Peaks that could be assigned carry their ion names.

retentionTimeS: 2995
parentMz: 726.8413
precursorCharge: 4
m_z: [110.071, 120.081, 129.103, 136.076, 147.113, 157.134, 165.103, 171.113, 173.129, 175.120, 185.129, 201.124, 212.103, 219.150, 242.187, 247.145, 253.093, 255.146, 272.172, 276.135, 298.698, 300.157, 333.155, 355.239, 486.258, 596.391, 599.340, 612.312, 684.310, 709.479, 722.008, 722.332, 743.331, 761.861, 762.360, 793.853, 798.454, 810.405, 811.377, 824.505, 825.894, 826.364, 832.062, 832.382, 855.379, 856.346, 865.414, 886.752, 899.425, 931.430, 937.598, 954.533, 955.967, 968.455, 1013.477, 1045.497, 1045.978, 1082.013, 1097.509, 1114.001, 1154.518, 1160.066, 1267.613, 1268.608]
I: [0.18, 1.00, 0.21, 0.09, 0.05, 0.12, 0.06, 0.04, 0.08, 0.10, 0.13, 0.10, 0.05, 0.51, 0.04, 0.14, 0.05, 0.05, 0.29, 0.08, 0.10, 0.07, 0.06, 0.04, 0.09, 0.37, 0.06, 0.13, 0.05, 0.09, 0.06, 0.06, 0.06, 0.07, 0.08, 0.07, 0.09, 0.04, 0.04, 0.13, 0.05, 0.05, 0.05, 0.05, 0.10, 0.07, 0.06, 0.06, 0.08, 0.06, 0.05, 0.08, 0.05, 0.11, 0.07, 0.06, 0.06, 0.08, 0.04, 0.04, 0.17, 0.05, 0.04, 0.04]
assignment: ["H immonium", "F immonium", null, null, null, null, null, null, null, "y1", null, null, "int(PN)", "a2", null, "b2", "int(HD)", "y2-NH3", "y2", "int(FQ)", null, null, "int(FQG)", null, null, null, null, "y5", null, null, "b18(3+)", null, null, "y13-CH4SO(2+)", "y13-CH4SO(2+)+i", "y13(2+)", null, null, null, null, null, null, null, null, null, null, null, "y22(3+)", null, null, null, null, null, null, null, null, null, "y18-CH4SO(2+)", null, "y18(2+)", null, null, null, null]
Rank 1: FVFQGVHDIFQGSPDRM(+15.99)WEPNEPR
Posterior probability: 90%
Mods: oxidation on M17
Calculated mass: 2903.3449 Da
Bond coverage: 7 of 23
Measured neutral mass: 2903.336 Da
Order not shown by the fragments: F1-V2, F3-V6, H7-Q11, G12-W18, P20-E22

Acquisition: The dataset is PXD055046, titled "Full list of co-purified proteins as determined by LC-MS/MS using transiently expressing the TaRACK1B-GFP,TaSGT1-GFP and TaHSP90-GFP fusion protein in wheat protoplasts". Taxon: Triticum aestivum. The sample: material: protoplasts; genotype: transient expression of TaSGT1-GFP; treatment: bait TaSGT1-GFP; time: 16 h after transfection; extract: immunoprecipitation eluate. Digested with trypsin. The fragmentation method was HCD.